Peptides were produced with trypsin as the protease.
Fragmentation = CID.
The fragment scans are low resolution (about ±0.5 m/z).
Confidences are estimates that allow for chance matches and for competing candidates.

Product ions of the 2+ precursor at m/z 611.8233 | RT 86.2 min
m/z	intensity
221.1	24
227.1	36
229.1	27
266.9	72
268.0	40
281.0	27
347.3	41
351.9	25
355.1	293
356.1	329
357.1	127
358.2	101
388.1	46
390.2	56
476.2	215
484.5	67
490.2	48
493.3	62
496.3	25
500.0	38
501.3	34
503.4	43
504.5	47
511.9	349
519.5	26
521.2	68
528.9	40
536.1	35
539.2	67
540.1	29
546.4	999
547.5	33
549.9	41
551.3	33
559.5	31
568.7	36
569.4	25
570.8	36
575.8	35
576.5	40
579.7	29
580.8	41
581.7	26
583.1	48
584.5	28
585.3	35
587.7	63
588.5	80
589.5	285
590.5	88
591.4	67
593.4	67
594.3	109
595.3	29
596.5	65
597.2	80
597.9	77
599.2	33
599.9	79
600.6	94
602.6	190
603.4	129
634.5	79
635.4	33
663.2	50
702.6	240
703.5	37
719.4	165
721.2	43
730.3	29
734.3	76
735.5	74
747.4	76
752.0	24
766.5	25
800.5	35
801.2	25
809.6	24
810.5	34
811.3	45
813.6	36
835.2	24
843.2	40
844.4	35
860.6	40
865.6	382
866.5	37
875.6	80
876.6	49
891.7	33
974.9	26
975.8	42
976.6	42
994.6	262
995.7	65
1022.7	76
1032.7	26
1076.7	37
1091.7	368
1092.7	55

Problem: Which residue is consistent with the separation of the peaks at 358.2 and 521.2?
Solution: Spacing 163.0 -> tyrosine (Y), residue mass 163.1.

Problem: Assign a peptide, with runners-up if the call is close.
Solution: MPEYLIEVTK, probability 99%

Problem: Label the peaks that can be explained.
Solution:
b2 229.1
y3 347.3
b3 358.2
y4 476.2
a4 493.3
b4 521.2
y9 2+ 546.4
y5 589.5
y5 isotope 590.5
y6 702.6
y6 isotope 703.5
a6 719.4
b6 747.4
y7 865.6
y7 isotope 866.5
y8-H2O 976.6
y8 994.6
y8 isotope 995.7
b9 1076.7
y9 1091.7
y9 isotope 1092.7

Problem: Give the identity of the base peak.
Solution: Assignment for m/z 546.4: y9 2+, i.e. the last 9 residues (PEYLIEVTK), charge 2+.

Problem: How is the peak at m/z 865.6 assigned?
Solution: Ion: y7. m/z: 865.6. Corresponds to the last 7 residues (YLIEVTK), charge 1+.